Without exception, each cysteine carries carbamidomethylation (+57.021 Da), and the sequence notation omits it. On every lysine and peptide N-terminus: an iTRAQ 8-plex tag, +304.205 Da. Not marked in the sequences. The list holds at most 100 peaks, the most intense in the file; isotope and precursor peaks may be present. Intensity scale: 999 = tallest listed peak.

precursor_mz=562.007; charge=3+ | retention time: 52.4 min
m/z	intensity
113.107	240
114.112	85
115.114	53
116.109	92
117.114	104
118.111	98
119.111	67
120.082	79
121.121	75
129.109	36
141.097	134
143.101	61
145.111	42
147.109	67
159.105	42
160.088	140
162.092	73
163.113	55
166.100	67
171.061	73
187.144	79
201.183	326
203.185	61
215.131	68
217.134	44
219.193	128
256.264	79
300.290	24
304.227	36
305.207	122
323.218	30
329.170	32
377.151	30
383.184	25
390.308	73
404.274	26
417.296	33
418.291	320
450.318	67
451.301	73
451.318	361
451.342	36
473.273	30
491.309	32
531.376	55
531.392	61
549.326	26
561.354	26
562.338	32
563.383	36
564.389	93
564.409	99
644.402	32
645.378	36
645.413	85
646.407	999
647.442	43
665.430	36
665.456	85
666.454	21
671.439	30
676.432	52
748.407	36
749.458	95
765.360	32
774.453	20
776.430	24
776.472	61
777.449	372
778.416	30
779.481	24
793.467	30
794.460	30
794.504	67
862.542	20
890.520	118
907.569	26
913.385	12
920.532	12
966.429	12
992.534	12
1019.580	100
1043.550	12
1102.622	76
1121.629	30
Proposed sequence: LLDMIETLK, firm, 99%
Modifications: only the fixed ones; Formula: C62[13C]14H134N16[15N]2O21S; Matched intensity: 54%; Species: Mus musculus
Annotated peaks: b3 (646.407); b4 (777.449); y1 (451.318); b1 (418.291); tag reporter (113.107); b5 (890.520); tag reporter (117.114); b6 (1019.580); y2 (564.409); tag reporter (118.111); tag reporter (116.109); y3 (665.456); tag reporter (114.112); b7-H2O (1102.622); tag reporter (121.121); a1 (390.308); tag reporter (119.111); y4 (794.504); y4-H2O (776.472); b2 (531.376); tag reporter (115.114); y3-H2O (647.442); y5 (907.569); y3 iso1 (666.454); a5 (862.542)

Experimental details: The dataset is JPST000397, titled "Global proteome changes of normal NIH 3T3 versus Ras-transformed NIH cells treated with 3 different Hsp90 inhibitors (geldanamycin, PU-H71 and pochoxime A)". organism=Mus musculus. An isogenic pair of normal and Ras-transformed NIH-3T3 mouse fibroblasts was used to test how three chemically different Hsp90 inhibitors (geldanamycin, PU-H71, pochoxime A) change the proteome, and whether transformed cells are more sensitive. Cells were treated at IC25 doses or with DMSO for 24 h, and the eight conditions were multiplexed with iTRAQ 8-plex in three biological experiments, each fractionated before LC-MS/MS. Experimental condition: material: cultured fibroblast cells; time: 24 h treatment; medium: DMEM with 10% fetal bovine serum; mixed in run: normal NIH-3T3 and Ras-transformed NIH-3T3 cells treated with vehicle (DMSO), geldanamycin, PU-H71 or pochoxime A. Digestion protease: trypsin. The instrument was TripleTOF 5600.